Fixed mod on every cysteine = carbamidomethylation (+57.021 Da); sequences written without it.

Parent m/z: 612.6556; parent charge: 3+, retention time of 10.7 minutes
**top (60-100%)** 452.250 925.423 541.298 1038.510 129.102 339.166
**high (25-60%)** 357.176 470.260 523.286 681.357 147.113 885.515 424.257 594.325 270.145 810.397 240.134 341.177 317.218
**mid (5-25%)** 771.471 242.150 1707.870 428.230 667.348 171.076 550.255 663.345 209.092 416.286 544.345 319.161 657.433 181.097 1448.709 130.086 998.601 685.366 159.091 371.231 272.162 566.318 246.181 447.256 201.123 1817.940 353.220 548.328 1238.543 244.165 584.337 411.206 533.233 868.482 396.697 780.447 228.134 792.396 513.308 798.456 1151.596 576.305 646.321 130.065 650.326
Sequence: EKLQWLLDESFKGDK (prob. 99%)
Modifications: none | Elemental formula: C84H130N20O26 | Calculated monoisotopic mass: 1834.9465 Da | Precursor mass error: -0.8 ppm | Explained intensity: 41% | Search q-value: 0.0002 | Stretches of unproven order: E1-L3, Q4-W5, G13-D14
Ions assigned:
129.102,y1-H2O
130.086,y1-NH3
147.113,y1
159.091,immonium W
240.134,b2-H2O
319.161,y3
341.177,y6++
353.220,b3-H2O
371.231,b3
396.697,y7-H2O++
428.230,int LQW
447.256,y4
576.305,y10++
594.325,y5
663.345,y6-H2O
681.357,y6
685.366,b5
780.447,b6-H2O
792.396,y7-H2O
798.456,b6
810.397,y7
925.423,y8
1038.510,y9
1151.596,y10
1448.709,y12-NH3

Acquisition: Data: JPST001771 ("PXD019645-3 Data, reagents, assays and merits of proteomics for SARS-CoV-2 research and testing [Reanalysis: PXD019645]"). Recorded for this sample: material: cells. Digestion: trypsin. Instrument: Orbitrap Fusion Lumos.